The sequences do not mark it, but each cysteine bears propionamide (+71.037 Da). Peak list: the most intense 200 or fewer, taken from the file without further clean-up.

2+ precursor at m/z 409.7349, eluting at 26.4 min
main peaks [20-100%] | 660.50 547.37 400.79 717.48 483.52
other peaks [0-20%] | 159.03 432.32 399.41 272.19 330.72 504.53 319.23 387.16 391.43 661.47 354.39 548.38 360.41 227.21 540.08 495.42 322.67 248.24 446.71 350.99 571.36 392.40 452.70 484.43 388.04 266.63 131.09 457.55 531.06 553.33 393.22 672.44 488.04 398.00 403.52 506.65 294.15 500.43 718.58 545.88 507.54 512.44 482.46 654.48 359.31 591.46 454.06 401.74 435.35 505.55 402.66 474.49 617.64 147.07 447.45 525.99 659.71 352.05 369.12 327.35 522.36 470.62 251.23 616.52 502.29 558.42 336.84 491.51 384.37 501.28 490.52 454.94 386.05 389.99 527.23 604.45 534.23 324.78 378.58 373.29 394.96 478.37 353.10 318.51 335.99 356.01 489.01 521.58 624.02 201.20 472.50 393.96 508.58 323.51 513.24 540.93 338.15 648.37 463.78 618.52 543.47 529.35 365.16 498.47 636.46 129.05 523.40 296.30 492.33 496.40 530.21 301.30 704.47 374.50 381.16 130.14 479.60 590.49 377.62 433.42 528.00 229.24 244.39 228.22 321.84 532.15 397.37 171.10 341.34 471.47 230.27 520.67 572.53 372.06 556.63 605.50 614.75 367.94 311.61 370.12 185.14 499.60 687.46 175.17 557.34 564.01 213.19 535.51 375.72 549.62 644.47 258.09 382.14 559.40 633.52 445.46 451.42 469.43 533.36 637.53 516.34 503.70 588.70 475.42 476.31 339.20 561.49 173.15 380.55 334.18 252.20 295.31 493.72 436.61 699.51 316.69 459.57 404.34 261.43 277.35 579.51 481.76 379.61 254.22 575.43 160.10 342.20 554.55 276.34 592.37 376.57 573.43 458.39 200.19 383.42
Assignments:
* 147.07 = y_1
* 248.24 = y_2
* 319.23 = y_3
* 432.32 = y_4
* 547.37 = y_5
* 660.50 = y_6
* 330.72 = y_6^2+
* 717.48 = y_7
* 159.03 = b_2
* 272.19 = b_3
* 387.16 = b_4
* 571.36 = b_6
* 672.44 = b_7
* 553.33 = b_6-H2O
* 131.09 = a_2
* 400.79 = precursor-H2O^2+
* 433.42 = y_4 isotope
* 548.38 = y_5 isotope
* 572.53 = b_6 isotope
* 661.47 = y_6 isotope
* 718.58 = y_7 isotope
Interpretation: TGLDLATK
Assignment confidence: high, 99%
Other contenders: none close
Modifications: none
Calculated mass: 817.4545 Da
Share of listed intensity explained: 52%
Cleavages seen: 7 of 7
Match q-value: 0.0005
Residues the ladder does not order: none

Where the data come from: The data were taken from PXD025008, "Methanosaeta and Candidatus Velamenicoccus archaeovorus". Sample details: run type: fraction series; organism: Methanosaeta and Candidatus Velamenicoccus archaeovorus (enrichment culture); material: cells; medium: methanogenic medium with limonene as carbon source; fraction: gel slice 10. Proteolytic enzyme: trypsin. The fragmentation method was CID, and the measurements were made on LTQ Orbitrap Velos. MS2 resolution: low (0.5 m/z tolerance).